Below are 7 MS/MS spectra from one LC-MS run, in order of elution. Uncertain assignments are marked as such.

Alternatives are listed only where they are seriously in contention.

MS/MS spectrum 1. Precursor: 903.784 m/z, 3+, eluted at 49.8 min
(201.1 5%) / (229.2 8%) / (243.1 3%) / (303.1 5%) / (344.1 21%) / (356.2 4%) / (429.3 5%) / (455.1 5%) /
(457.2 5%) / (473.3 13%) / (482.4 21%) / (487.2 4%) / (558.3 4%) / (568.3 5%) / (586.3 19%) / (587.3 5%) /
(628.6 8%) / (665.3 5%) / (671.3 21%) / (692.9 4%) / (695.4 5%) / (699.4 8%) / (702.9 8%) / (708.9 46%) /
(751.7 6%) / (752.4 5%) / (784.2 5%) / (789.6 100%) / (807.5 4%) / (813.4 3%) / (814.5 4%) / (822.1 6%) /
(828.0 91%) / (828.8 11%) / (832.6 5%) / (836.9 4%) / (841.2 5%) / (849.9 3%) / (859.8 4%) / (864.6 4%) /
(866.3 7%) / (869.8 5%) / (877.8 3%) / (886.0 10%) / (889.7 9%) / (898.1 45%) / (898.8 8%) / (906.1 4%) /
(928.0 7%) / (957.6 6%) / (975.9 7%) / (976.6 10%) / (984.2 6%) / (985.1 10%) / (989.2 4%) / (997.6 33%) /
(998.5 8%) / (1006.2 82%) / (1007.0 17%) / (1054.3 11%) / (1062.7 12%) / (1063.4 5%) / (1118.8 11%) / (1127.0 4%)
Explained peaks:
  482.4 y9++
  628.6 y11++ +YE
  692.9 y12++ +E
  849.9 y15++ +TGR
  957.6 y17++ +TN
  1006.2 y18++ +P
  1062.7 y19++ +L
  708.9 y19+++
  789.6 y21+++ +IE
  828.0 y22+++ +D
  229.2 b2+ +ID
  344.1 b3+ +D
  457.2 b4+ +I
  586.3 b5+ +E
  699.4 b6+ +L
  568.3 b5-H2O+
  201.1 a2+
  671.3 y18+++ or a6+
  898.1 parent-H2O+++
  587.3 b5+ isotope
Candidate peptides:
1) IDDIELPTNTGREYEGGNLGHRPR - 90%
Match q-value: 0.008
Precursor neutral mass: 2708.330 Da

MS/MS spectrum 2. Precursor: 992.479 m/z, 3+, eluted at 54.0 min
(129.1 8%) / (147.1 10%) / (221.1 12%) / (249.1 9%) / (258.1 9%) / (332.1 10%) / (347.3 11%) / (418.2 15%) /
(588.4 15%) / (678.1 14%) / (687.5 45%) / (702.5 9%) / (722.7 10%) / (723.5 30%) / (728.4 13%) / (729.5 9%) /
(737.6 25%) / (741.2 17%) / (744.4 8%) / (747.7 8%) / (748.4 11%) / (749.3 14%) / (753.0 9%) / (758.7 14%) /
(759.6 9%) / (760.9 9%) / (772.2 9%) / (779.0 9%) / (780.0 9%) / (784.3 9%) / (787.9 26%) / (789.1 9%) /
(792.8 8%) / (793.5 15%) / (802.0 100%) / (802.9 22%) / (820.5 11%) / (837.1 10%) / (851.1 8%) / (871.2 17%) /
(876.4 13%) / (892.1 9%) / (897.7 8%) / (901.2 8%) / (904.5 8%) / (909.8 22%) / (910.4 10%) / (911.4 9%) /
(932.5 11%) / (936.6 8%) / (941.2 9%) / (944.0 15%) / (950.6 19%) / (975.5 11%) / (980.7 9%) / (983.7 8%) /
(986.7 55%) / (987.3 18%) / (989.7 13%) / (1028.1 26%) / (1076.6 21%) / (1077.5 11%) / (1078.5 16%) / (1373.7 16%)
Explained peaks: none
Candidate peptides: no confident match
Precursor neutral mass: 2974.415 Da

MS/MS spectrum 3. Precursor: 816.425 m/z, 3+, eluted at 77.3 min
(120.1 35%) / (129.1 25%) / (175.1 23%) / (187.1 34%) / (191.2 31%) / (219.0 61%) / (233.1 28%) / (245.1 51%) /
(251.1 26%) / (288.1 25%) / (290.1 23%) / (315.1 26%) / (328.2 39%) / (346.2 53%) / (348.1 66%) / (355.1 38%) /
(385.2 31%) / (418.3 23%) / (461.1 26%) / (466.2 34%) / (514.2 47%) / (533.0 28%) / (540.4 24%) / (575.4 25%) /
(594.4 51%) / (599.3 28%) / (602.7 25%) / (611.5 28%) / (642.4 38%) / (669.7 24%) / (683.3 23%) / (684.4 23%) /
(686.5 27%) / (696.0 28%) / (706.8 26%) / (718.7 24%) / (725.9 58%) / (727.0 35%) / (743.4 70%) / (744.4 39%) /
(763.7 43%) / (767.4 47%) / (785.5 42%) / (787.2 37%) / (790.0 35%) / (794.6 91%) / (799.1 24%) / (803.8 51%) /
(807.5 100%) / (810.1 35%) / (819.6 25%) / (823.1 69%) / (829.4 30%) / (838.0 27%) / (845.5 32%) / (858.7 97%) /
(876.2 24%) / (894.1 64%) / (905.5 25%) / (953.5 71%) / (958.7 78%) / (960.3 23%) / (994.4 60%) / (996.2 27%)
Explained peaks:
  743.4 y9+
  953.5 y11+ +PL
  594.4 y13++ +PH
  823.1 y18++
  858.7 y19++ +A
  894.1 y20++ +A
  958.7 y21++ +E
  994.4 y22++ +A
  767.4 y25+++ +AEL
  219.0 b2+ +FA
  348.1 b3+ +E
  461.1 b4+ +L
  129.1 y1-H2O+
  315.1 y4-NH3+
  191.2 a2+
  120.1 Imm-F
  744.4 y9+ isotope
Candidate peptides:
1) FAELAEAAAGETVPHPLPLGSGGAGK - 90%
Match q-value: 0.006
Precursor neutral mass: 2446.253 Da

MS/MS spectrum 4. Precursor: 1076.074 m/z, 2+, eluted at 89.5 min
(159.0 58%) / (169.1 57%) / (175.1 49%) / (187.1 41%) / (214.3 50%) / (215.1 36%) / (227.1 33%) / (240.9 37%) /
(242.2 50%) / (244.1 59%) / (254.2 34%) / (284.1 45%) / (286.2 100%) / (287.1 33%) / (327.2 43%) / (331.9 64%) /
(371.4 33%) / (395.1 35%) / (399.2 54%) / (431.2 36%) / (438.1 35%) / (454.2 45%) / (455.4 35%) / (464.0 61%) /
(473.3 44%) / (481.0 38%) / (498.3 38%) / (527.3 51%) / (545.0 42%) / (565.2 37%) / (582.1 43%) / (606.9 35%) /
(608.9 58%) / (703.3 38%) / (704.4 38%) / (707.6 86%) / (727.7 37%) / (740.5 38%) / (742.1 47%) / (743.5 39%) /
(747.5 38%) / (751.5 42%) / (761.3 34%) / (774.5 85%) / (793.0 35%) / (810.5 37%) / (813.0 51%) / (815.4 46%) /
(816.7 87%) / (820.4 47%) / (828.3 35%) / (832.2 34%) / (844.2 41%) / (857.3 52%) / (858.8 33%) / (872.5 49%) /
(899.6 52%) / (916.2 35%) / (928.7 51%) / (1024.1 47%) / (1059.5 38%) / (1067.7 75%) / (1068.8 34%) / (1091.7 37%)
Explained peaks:
  175.1 y1+ +R
  473.3 y4+ +NAL
  774.5 y7+ +SVD
  820.4 y15++
  286.2 b3+ +TLA
  399.2 b4+ +L
  740.5 b7+ +IDI
  187.1 a2+
Candidate peptides:
1) TLALIDIESGNLHSVDNALR - 60%
Precursor neutral mass: 2150.133 Da

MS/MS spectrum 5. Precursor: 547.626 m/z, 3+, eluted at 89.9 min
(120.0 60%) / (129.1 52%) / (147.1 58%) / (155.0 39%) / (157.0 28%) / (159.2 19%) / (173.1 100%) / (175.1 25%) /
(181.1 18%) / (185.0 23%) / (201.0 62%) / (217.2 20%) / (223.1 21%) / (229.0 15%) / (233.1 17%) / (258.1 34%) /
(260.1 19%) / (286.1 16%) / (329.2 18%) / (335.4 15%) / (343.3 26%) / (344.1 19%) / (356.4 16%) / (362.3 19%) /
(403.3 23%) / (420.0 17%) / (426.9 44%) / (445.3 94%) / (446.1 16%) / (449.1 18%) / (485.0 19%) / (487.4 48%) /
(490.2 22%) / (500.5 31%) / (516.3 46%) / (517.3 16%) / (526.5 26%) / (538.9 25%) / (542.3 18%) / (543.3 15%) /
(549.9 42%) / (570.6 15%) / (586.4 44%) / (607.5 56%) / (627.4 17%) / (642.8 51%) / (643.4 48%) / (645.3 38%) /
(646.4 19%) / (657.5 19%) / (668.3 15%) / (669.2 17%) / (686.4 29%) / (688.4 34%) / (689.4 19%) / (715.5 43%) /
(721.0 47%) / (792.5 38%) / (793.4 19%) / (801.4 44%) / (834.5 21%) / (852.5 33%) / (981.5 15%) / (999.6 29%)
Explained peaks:
  147.1 y1+ +K
  260.1 y2+ +L
  487.4 y5+ +GGI
  715.5 y7+ +LD
  852.5 y8+ +H
  426.9 y8++
  999.6 y9+ +F
  500.5 y9++
  549.9 y10++ +V
  607.5 y11++ +D
  642.8 y12++ +A
  721.0 y14++ +GV
  201.0 b2+ +AE
  258.1 b3+ +G
  129.1 y1-H2O+
  173.1 a2+
  329.2 a4+
  120.0 Imm-F
Candidate peptides:
1) AEGVADVFHLDGGILK - 98%
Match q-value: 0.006
Precursor neutral mass: 1639.856 Da

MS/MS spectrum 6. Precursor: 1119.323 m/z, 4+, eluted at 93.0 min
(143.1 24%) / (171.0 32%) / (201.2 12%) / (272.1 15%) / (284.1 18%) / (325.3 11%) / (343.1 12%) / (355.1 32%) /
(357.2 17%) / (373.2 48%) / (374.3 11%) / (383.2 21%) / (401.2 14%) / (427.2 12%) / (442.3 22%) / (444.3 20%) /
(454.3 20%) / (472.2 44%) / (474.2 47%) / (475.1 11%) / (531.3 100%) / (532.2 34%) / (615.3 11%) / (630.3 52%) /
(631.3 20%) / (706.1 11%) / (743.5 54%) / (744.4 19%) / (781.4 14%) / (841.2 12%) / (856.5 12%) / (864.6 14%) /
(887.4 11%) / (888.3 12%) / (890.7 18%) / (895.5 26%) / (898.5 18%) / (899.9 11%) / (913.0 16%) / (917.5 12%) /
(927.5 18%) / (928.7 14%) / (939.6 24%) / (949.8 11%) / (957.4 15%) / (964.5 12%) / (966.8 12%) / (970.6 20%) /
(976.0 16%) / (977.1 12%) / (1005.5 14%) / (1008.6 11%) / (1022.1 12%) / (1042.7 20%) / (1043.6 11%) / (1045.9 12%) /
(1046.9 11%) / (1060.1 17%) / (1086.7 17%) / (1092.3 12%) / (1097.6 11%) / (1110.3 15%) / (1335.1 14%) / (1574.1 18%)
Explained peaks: none
Candidate peptides: no reliable match
Precursor neutral mass: 4473.263 Da

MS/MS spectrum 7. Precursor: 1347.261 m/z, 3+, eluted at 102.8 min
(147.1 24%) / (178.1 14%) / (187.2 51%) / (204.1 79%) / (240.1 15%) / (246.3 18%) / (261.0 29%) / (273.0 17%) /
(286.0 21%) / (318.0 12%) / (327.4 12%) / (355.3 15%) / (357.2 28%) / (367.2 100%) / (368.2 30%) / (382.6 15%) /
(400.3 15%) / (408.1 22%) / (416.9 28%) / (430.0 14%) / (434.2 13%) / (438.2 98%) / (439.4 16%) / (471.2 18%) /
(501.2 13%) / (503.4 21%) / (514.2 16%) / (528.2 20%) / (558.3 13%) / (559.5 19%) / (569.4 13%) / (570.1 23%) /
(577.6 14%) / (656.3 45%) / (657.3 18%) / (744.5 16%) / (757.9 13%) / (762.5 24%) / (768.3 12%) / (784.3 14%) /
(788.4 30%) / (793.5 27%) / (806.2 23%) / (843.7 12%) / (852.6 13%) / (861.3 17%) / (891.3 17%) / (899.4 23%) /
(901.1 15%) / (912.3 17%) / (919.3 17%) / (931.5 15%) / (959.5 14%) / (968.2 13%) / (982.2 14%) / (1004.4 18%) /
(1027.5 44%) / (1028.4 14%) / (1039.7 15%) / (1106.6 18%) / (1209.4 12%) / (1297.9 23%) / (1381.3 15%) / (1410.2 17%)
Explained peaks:
  147.1 y1+ +K
  204.1 y2+ +G
  367.2 y3+ +Y
  438.2 y4+ +A
  569.4 y5+ +M
  656.3 y6+ +S
  784.3 y7+ +Q
  899.4 y8+ +D
  1027.5 y9+ +Q
  514.2 y9++
  187.2 b2+ +EG
  286.0 b3+ +V
  806.2 b7+
  919.3 b8+ +L
  528.2 b5-H2O+
  788.4 b7-H2O+
  368.2 y3+ isotope
  439.4 y4+ isotope
  657.3 y6+ isotope
  1028.4 y9+ isotope
Candidate peptides:
1) EGVMEFLLINHPLDC[Carbamidomethyl]PIC[Carbamidomethyl]DQGGEC[Carbamidomethyl]DLQDQSMAYGK - 90%
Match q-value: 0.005
Precursor neutral mass: 4038.761 Da

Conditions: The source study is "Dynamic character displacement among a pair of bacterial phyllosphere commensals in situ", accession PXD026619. The study covers Rhizobium sp. Leaf68 and Sphingomonas sp. Leaf257. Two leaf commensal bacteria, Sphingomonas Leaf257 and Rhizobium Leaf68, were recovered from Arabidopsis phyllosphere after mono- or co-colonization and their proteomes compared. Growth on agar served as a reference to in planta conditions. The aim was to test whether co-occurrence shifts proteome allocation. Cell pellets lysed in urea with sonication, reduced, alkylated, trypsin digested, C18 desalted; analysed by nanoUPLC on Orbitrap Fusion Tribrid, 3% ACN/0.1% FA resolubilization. Proteins were cut into peptides with trypsin. Instrument used: Orbitrap Fusion. Fragmentation used: HCD. Low-resolution MS/MS; allow 0.5 m/z on fragment masses.